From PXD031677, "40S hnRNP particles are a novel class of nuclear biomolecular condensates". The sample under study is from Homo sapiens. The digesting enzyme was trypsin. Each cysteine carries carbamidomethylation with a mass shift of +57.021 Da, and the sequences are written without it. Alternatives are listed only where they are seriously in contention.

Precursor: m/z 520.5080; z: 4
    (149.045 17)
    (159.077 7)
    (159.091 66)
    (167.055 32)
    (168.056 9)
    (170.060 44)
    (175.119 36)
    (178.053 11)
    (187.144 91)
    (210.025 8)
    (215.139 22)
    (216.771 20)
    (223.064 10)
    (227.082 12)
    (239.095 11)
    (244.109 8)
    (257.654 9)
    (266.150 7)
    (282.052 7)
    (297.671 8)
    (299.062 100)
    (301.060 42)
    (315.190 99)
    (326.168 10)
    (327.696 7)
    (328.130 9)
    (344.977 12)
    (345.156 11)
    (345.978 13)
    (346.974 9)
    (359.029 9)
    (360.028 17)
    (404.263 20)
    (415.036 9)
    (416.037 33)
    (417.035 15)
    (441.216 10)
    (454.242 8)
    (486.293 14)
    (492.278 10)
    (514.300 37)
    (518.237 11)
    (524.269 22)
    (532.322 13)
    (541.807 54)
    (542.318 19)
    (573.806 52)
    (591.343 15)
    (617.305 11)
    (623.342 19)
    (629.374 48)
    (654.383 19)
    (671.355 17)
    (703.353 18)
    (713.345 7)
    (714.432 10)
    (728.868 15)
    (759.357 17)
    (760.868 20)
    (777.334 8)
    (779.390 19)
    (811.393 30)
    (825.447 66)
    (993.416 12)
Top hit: WGTLTDCVVM(ox)RDPQTKR
Assignment confidence: near certain, 99%
Modifications: oxidation on M10 | Monoisotopic mass: 2078.0037 Da | Precursor mass error: -0.4 ppm | Bonds covered: 12 of 16 | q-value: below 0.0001 | Source protein: Heterogeneous nuclear ribonucleoprotein A3 (HNRNPA3, P51991) | Residues: 58-74 | Taxon: Homo sapiens | Observed mass: 2078.003 Da
Matched peaks: 315.190: y5++ | 159.091: immonium W | 541.807: y9-CH4SO++ | 573.806: y9++ | 629.374: y5 | 175.119: y1 | 811.393: y13++ | 524.269: y8++ | 760.868: y12++ | 404.263: y3 | 779.390: y13-CH4SO++ | 623.342: y10++ | 703.353: y11++ | 671.355: y11-CH4SO++ | 591.343: y10-CH4SO++ | 728.868: y12-CH4SO++ | 532.322: y4 | 518.237: int VM(ox)RD | 345.156: b3 | 244.109: b2